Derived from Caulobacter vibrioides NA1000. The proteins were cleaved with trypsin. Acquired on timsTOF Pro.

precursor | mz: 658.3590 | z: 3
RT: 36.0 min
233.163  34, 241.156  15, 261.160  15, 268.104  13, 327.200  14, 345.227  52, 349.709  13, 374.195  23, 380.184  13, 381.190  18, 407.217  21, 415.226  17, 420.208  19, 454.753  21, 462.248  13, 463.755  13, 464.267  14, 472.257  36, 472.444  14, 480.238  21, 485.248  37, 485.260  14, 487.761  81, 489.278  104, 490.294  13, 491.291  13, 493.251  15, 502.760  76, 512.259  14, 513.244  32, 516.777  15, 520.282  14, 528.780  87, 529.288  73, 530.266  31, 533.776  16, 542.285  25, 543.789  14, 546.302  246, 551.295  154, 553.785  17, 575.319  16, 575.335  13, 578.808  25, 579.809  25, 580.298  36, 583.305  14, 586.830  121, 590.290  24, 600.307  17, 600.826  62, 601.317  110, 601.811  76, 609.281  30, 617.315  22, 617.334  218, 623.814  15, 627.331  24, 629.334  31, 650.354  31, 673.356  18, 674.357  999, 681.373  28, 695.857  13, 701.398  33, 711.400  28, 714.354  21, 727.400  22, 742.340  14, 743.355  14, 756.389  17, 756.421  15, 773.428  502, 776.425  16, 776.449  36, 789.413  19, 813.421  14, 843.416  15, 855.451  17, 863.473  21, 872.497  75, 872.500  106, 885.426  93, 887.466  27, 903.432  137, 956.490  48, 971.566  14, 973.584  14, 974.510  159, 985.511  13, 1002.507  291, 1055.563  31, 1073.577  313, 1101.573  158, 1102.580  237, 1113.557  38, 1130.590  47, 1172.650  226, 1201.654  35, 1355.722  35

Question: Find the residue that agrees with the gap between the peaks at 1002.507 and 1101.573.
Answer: Observed 99.066, residue mass 99.068, matched to valine (V).

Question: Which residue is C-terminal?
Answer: Arginine, symbol R.

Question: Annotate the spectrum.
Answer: {"233.163": "a2", "261.160": "b2", "345.227": "y3", "381.190": "internal-DHK", "415.226": "y4-NH3", "472.257": "y5-NH3", "485.248": "a4", "489.278": "y5", "493.251": "b8-NH3²⁺", "513.244": "b4", "542.285": "b9-H2O²⁺", "546.302": "y6", "551.295": "b9²⁺", "600.307": "y7-NH3", "600.826": "b10²⁺", "617.334": "y7", "650.354": "b11²⁺", "674.357": "y8", "773.428": "y9", "872.497": "y10", "885.426": "b7-H2O", "903.432": "b7", "971.566": "y11", "974.510": "a8", "1002.507": "b8", "1073.577": "a9", "1101.573": "b9"}

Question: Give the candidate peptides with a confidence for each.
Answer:
- FIDHKFDVVVVGAGGSGLR - 0.99

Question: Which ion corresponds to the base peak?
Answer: m/z 674.357 represents y8, namely the last 8 residues (GAGGSGLR), charge 1+.

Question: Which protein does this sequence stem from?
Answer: Succinate dehydrogenase flavoprotein subunit (CCNA_03642, A0A0H3CCQ9), residues 6 to 24.